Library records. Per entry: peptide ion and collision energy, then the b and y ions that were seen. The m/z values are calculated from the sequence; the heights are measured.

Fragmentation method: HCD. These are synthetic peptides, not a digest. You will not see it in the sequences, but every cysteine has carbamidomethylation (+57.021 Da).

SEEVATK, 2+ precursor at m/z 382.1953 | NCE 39
{"mz": 147.113, "i": 80} "y1+"
{"mz": 217.082, "i": 54} "b2+"
{"mz": 248.160, "i": 100} "y2+"
{"mz": 319.198, "i": 75} "y3+"
{"mz": 346.124, "i": 8} "b3+"
{"mz": 418.266, "i": 21} "y4+"
{"mz": 547.309, "i": 15} "y5+"
{"mz": 676.351, "i": 3} "y6+"

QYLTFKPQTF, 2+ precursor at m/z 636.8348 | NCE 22
{"mz": 166.086, "i": 28} "y1+"
{"mz": 267.134, "i": 32} "y2+"
{"mz": 292.129, "i": 47} "b2+"
{"mz": 405.213, "i": 27} "b3+"
{"mz": 434.732, "i": 6} "y7++"
{"mz": 491.274, "i": 7} "y8++"
{"mz": 492.245, "i": 38} "y4+"
{"mz": 506.261, "i": 9} "b4+"
{"mz": 554.295, "i": 10} "b9++"
{"mz": 620.340, "i": 54} "y5+"
{"mz": 653.329, "i": 4} "b5+"
{"mz": 767.409, "i": 61} "y6+"
{"mz": 781.424, "i": 4} "b6+"
{"mz": 868.456, "i": 100} "y7+"
{"mz": 981.540, "i": 83} "y8+"
{"mz": 1006.536, "i": 9} "b8+"
{"mz": 1107.583, "i": 2} "b9+"
{"mz": 1144.604, "i": 6} "y9+"

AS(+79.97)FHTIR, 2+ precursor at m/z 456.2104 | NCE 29
{"mz": 175.119, "i": 21} "y1+"
{"mz": 263.658, "i": 75} "y4++"
{"mz": 288.203, "i": 15} "y2+"
{"mz": 337.193, "i": 10} "y5++"
{"mz": 389.251, "i": 100} "y3+"
{"mz": 526.310, "i": 92} "y4+"
{"mz": 673.378, "i": 9} "y5+"

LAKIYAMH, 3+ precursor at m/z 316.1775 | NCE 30
{"mz": 156.077, "i": 100} "y1+"
{"mz": 185.128, "i": 2} "b2+"
{"mz": 287.117, "i": 31} "y2+"
{"mz": 313.223, "i": 8} "b3+"
{"mz": 358.154, "i": 21} "y3+"
{"mz": 381.702, "i": 6} "y6++"
{"mz": 417.221, "i": 2} "y7++"
{"mz": 426.307, "i": 1} "b4+"
{"mz": 521.218, "i": 24} "y4+"
{"mz": 634.302, "i": 18} "y5+"

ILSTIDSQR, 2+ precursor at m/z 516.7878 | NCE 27
{"mz": 175.119, "i": 1} "y1+"
{"mz": 227.175, "i": 27} "b2+"
{"mz": 314.207, "i": 3} "b3+"
{"mz": 390.210, "i": 6} "y3+"
{"mz": 403.704, "i": 1} "y7++"
{"mz": 415.255, "i": 1} "b4+"
{"mz": 460.246, "i": 2} "y8++"
{"mz": 505.237, "i": 14} "y4+"
{"mz": 618.321, "i": 11} "y5+"
{"mz": 719.368, "i": 12} "y6+"
{"mz": 806.400, "i": 100} "y7+"
{"mz": 919.484, "i": 11} "y8+"

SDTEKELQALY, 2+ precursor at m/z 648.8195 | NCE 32
{"mz": 182.081, "i": 91} "y1+"
{"mz": 203.066, "i": 23} "b2+"
{"mz": 295.165, "i": 46} "y2+"
{"mz": 304.114, "i": 9} "b3+"
{"mz": 402.193, "i": 7} "b7++"
{"mz": 433.157, "i": 9} "b4+"
{"mz": 466.222, "i": 19} "b8++"
{"mz": 501.741, "i": 22} "b9++"
{"mz": 561.251, "i": 6} "b5+"
{"mz": 690.294, "i": 36} "b6+"
{"mz": 803.378, "i": 42} "b7+"
{"mz": 931.437, "i": 41} "b8+"
{"mz": 1002.474, "i": 100} "b9+"
{"mz": 1115.558, "i": 11} "b10+"

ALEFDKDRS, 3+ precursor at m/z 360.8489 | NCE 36
{"mz": 185.128, "i": 5} "b2+"
{"mz": 253.140, "i": 7} "y4++"
{"mz": 262.151, "i": 61} "y2+"
{"mz": 310.654, "i": 13} "y5++"
{"mz": 377.178, "i": 53} "y3+"
{"mz": 384.188, "i": 17} "y6++"
{"mz": 488.248, "i": 15} "b8++"
{"mz": 505.273, "i": 96} "y4+"
{"mz": 620.300, "i": 100} "y5+"
{"mz": 767.368, "i": 39} "y6+"
{"mz": 896.411, "i": 14} "y7+"

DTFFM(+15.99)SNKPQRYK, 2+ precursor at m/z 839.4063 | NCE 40
{"mz": 147.113, "i": 8} "y1+"
{"mz": 217.082, "i": 30} "b2+"
{"mz": 310.176, "i": 7} "y2+"
{"mz": 364.150, "i": 23} "b3+"
{"mz": 466.277, "i": 11} "y3+"
{"mz": 467.267, "i": 2} "y7++"
{"mz": 510.783, "i": 3} "y8++"
{"mz": 511.219, "i": 6} "b4+"
{"mz": 594.336, "i": 6} "y4+"
{"mz": 691.389, "i": 100} "y5+"
{"mz": 819.484, "i": 19} "y6+"
{"mz": 933.526, "i": 17} "y7+"
{"mz": 1020.559, "i": 40} "y8+"
{"mz": 1167.594, "i": 3} "y9+"

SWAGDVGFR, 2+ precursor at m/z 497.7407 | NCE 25
{"mz": 175.119, "i": 1} "y1+"
{"mz": 274.119, "i": 52} "b2+"
{"mz": 345.156, "i": 7} "b3+"
{"mz": 379.209, "i": 7} "y3+"
{"mz": 454.225, "i": 3} "y8++"
{"mz": 478.277, "i": 12} "y4+"
{"mz": 593.304, "i": 5} "y5+"
{"mz": 650.326, "i": 35} "y6+"
{"mz": 721.363, "i": 100} "y7+"

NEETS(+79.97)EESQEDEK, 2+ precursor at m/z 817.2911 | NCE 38
{"mz": 147.113, "i": 34} "y1+"
{"mz": 244.093, "i": 100} "b2+"
{"mz": 276.155, "i": 51} "y2+"
{"mz": 373.135, "i": 47} "b3+"
{"mz": 391.182, "i": 41} "y3+"
{"mz": 474.183, "i": 15} "b4+"
{"mz": 520.225, "i": 61} "y4+"
{"mz": 735.316, "i": 75} "y6+"
{"mz": 864.358, "i": 44} "y7+"
{"mz": 993.401, "i": 22} "y8+"